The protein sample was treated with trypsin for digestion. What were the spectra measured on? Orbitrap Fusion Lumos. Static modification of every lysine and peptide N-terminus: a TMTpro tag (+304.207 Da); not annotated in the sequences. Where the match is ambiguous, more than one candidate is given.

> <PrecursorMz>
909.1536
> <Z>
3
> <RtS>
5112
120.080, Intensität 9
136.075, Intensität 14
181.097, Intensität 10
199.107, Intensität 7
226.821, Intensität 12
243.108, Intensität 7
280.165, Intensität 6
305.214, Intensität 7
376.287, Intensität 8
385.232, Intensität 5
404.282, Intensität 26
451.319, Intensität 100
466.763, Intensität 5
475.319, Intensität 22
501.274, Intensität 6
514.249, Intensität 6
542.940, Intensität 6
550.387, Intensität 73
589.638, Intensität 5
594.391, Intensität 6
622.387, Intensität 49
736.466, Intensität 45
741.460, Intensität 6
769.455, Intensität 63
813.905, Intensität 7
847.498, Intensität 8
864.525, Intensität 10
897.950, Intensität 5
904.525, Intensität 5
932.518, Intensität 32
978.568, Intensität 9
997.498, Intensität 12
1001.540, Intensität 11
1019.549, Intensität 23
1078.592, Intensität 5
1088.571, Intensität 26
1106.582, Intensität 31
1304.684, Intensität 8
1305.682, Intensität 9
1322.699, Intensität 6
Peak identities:
mz,ion
451.319,y(1)+ +K
550.387,y(2)+ +V
736.466,y(3)+ +W
864.525,y(4)+ +Q
978.568,y(5)+ +N
1322.699,y(8)+ +TDQ
404.282,b(1)+ +V
475.319,b(2)+ +A
622.387,b(3)+ +F
769.455,b(4)+ +F
932.518,b(5)+ +Y
1019.549,b(6)+ +S
1106.582,b(7)+ +S
1304.684,b(9)+ +PT
847.498,y(4)-NH3+
1305.682,y(8)-NH3+
1001.540,b(6)-H2O+
1088.571,b(7)-H2O+
376.287,a(1)+
594.391,a(3)+
741.460,a(4)+
904.525,a(5)+
1078.592,a(7)+
181.097,int. PT-H2O
199.107,int. PT
243.108,int. QN
514.249,int. PTVTD
120.080,immonium F
136.075,immonium Y
305.214,tag ion
First choice: VAFFYSSPTVTDQNQWVK
Reliability: 0.99
Calculated monoisotopic mass: 2724.4408 Da; Precursor mass error: -0.7 ppm; Cleavages seen: 14 of 17; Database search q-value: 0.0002; Observed mass: 2724.439 Da